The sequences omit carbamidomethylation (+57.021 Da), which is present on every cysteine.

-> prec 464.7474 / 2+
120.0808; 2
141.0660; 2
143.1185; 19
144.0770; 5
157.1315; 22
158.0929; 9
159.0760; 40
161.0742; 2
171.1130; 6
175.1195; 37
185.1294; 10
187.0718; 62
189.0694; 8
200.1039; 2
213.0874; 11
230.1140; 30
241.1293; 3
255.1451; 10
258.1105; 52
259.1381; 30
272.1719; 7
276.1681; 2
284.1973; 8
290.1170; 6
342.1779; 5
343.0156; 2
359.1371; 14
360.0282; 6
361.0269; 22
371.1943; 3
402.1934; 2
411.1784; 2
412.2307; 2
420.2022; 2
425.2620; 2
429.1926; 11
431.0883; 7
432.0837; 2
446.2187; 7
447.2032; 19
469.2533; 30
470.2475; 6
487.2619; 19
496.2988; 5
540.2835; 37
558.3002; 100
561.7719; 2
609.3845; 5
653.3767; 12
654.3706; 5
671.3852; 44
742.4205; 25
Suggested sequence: DAAIAQSPR
Estimated probability: 99%
Other candidates: none close
Modified residues: none | Formula: C38H65N13O14 | Matched intensity: 63% | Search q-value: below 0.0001 | Protein match: Membrane protein insertase YidC (yidC, Q576U0) | Position in protein: 88-96 | Species: Brucella abortus | Measured neutral mass: 927.480 Da | Order not fixed by the main ion series: D1-A2, Q6-S7
What each peak is: 175.1195 y1+, 272.1719 y2+, 487.2619 y4+, 558.3002 y5+, 671.3852 y6+, 742.4205 y7+, 187.0718 b2+, 258.1105 b3+, 371.1943 b4+, 158.0929 y1-NH3+, 255.1451 y2-NH3+, 342.1779 y3-NH3+, 469.2533 y4-H2O+, 653.3767 y6-H2O+, 159.0760 a2+, 230.1140 a3+, 185.1294 int. AI, 200.1039 int. AQ

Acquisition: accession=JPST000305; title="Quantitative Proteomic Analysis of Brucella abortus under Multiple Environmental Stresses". In terms of species, the sample is from Brucella abortus. Conditions of this sample: strain: 104-M; material: cells. The protease used was trypsin. The experiment used Q Exactive as its mass spectrometer.